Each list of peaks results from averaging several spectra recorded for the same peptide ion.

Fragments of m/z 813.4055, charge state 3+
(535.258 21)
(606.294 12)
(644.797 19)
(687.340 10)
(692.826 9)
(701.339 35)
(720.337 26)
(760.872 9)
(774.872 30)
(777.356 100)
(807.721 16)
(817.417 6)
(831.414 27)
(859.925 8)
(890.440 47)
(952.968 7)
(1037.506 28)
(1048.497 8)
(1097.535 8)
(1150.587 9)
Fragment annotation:
y8: 777.356
y9: 890.440
b12 2+: 701.339
b13 2+: 774.872
y10: 1037.506
b14 2+: 831.414
y7: 720.337
y5: 535.258
b11 2+: 644.797
p-NH3 3+: 807.721
y6: 606.294
y11: 1150.587
b12-NH3 2+: 692.826
y20 2+: 1097.535
b15 2+: 859.925
Leading candidate: FPVEDSKEEVQLFLGNAGTAMR (confidence 0.90)
Chemical formula: C107H168N28O35S | Bond coverage: 8 of 21

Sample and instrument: Sampled organism(s): Zea mays. Fragmentation used: CID.